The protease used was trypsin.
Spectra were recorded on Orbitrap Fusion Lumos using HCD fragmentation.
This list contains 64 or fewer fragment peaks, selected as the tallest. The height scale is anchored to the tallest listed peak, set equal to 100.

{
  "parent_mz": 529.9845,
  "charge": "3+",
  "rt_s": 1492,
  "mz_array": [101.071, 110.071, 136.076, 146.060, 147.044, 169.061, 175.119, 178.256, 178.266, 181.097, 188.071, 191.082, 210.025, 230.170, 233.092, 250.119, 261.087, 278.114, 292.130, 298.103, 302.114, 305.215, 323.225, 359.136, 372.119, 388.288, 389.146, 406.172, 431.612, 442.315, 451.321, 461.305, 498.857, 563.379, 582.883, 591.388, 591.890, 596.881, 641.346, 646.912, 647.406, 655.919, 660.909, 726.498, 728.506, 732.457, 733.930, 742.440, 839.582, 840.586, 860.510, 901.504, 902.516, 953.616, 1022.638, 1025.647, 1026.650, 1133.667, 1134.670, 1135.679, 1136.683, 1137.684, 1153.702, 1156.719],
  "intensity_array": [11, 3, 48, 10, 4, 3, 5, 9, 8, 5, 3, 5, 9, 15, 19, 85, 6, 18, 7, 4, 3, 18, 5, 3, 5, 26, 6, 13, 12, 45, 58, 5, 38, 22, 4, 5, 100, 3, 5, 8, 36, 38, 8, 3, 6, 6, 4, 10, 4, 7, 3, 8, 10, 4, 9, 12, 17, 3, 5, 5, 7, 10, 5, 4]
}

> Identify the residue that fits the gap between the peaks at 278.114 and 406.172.
Taking the difference yields 128.058, in agreement with glutamine (Q), residue mass 128.059.

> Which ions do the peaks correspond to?
451.321  y1
442.315  y2^2
498.857  y3^2
563.379  y4^2
591.890  y5^2
655.919  y6^2
278.114  b2
406.172  b3
582.883  y5-H2O^2
646.912  y6-H2O^2
647.406  y6-NH3^2
261.087  b2-NH3
389.146  b3-NH3
250.119  a2
292.130  internal-YQ
732.457  internal-GELK[TMTpro]
101.071  imm. Q
136.076  imm. Y
305.215  cleaved tag

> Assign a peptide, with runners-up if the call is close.
NYQGELK[TMTpro]K[TMTpro] 0.99

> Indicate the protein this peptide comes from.
Elongation factor G, mitochondrial (Gfm1, Q8K0D5), residues 373 to 380.